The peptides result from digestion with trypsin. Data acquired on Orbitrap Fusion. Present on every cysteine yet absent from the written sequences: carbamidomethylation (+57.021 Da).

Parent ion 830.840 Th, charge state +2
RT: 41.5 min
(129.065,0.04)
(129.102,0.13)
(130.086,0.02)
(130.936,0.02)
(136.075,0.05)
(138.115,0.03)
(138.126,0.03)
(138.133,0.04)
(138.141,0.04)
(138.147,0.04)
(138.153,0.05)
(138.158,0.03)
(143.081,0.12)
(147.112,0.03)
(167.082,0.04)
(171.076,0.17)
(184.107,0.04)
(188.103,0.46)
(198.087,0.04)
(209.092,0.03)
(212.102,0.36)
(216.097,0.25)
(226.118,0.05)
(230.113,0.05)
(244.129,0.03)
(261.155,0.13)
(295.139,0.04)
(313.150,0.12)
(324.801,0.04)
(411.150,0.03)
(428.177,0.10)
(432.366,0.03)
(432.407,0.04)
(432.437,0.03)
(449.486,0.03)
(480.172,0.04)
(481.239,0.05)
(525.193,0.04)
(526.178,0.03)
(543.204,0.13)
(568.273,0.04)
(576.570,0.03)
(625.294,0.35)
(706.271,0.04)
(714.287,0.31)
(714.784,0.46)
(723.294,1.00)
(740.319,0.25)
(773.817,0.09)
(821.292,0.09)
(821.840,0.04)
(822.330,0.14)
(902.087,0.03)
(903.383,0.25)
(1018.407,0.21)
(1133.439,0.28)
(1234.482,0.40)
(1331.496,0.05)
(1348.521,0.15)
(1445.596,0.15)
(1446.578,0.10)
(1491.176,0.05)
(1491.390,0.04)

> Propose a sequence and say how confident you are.
NTPNTDDYDGSGYNK
Posterior probability: 99%

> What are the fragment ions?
[(723.29, "y13^2"), (188.10, "a2"), (714.78, "y13-17^2"), (1234.48, "y11"), (212.10, "int. PN"), (625.29, "y6"), (714.29, "y13-18^2"), (1133.44, "y10"), (903.38, "y8"), (740.32, "y7"), (216.10, "b2"), (1018.41, "y9"), (1348.52, "y12"), (822.33, "precursor-17^2"), (129.10, "y1-18"), (543.20, "int. PNTDD"), (261.16, "y2"), (313.15, "b3"), (428.18, "int. PNTD"), (773.82, "y14^2"), (481.24, "y4"), (136.08, "imm Y"), (1331.50, "y12-17"), (184.11, "int. PN-28"), (568.27, "y5"), (295.14, "b3-18"), (821.84, "precursor-18^2"), (706.27, "int. PNTDDY"), (198.09, "b2-18"), (147.11, "y1"), (244.13, "y2-17"), (130.09, "y1-17")]

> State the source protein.
Uncharacterized protein (LOC123045461, A0A3B6C734), residues 179 to 193 (other genes whose proteins hold it: 3).

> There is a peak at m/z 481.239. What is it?
The signal at m/z 481.239 corresponds to y4, namely the last 4 residues (GYNK), charge 1+.